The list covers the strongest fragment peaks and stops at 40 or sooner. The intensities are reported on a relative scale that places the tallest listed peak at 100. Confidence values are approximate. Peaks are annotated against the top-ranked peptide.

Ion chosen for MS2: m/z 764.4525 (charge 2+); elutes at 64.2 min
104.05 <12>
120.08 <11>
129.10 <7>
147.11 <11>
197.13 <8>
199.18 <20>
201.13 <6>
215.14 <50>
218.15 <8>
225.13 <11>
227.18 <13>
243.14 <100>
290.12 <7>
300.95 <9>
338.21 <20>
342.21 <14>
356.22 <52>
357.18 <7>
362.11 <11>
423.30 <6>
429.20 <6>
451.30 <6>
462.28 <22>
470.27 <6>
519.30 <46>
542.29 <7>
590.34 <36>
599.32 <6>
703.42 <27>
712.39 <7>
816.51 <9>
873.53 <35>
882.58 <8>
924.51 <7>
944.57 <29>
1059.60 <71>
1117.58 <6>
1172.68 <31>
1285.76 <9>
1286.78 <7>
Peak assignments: 147.11 (y1), 218.15 (y2), 462.28 (y4), 519.30 (y5), 590.34 (y6), 703.42 (y7), 816.51 (y8), 873.53 (y9), 944.57 (y10), 1059.60 (y11), 1172.68 (y12), 1285.76 (y13), 243.14 (b2), 356.22 (b3), 712.39 (b7), 129.10 (y1-H2O), 201.13 (y2-NH3), 225.13 (b2-H2O), 338.21 (b3-H2O), 451.30 (b4-H2O), 215.14 (a2), 199.18 (internal LL-CO), 227.18 (internal LL), 342.21 (internal LID), 357.18 (internal IDAG), 120.08 (immonium F)
Call: ELLIDAGLLAGPFAK (confident)
Mods: none; Formula: C72H118N16O20; Error: +12.8 ppm; Share of listed intensity explained: 86%; Cleavages seen: 12 of 14; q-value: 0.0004; From protein: Ribonuclease M5 (rnmV, A0AAW9JRD6); Organism: Carnobacterium maltaromaticum; Precursor neutral mass: 1526.890 Da; Residues whose order the peaks leave open: E1-L2, P12-F13

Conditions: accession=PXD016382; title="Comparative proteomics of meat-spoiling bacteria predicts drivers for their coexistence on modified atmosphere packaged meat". The sample: material: bacterial cells; medium: meat simulation medium; time: exponential growth phase. Peptides were generated by digestion with trypsin. Fragmentation was carried out by HCD, with Q Exactive HF-X as the instrument.